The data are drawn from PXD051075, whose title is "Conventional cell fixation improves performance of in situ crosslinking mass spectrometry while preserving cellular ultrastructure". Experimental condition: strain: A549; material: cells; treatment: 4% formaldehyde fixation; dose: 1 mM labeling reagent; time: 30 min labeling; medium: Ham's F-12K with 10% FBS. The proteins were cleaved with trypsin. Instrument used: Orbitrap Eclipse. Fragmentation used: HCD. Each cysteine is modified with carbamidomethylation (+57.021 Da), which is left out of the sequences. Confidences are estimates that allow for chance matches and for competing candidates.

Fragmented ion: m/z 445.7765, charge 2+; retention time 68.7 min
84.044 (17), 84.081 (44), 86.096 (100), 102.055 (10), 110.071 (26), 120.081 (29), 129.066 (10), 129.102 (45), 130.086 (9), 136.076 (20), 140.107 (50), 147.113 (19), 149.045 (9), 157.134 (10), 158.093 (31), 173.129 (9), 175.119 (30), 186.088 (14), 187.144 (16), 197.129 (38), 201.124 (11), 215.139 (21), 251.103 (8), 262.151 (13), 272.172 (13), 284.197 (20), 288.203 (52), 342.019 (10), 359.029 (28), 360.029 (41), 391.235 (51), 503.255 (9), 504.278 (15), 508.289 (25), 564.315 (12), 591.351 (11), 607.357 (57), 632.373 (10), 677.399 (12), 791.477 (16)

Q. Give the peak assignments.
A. 175.119 (y1+), 508.289 (y4+), 607.357 (y5+), 791.477 (y6+), 284.197 (b2+), 158.093 (y1-NH3+), 120.081 (F immonium)

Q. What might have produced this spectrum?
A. VK(prop)VFSVR (0.90)

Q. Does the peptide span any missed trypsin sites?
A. Zero.

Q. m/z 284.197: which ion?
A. For m/z 284.197, the assignment is b2+: the first 2 residues (VK), charge 1+.

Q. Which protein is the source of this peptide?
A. Electron transfer flavoprotein subunit alpha, mitochondrial (ETFA, P13804, Homo sapiens), residues 163 to 169.

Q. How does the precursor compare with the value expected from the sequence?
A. With a calculated m/z of 445.7765, the error comes to -0.1 ppm.